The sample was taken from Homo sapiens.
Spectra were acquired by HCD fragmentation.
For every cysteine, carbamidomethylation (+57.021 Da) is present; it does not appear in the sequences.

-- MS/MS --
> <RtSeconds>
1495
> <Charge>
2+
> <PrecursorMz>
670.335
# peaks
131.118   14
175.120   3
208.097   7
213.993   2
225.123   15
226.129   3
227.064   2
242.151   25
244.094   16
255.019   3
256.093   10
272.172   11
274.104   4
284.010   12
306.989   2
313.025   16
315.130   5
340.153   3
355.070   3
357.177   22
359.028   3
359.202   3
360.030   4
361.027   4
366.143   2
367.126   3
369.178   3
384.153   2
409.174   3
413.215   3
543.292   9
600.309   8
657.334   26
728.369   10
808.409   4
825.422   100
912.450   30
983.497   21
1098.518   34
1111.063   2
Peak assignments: {"y1": 175.120, "y2": 272.172, "y3": 359.202, "y5": 543.292, "y6": 600.309, "y7": 657.334, "y8": 728.369, "y9": 825.422, "y9++": 413.215, "y10": 912.450, "y11": 983.497, "y12": 1098.518, "b2": 242.151, "b3": 357.177, "y9-NH3": 808.409, "b2-NH3": 225.123, "b3-NH3": 340.153, "internal QD": 244.094, "internal DAS-H2O": 256.093, "internal DAS": 274.104, "internal QDA": 315.130, "internal PSSP": 369.178}
Best candidate: LQDASPAGGPSSPR
Probability: 0.99
Mods: none
Calculated mass: 1338.6528 Da
Cleavages seen: 11 of 13
Source protein: Tumor necrosis factor receptor superfamily member 8 (TNFRSF8, P28908)
Protein's organism: Homo sapiens
Residues the ladder does not order: L1-Q2, P10-S11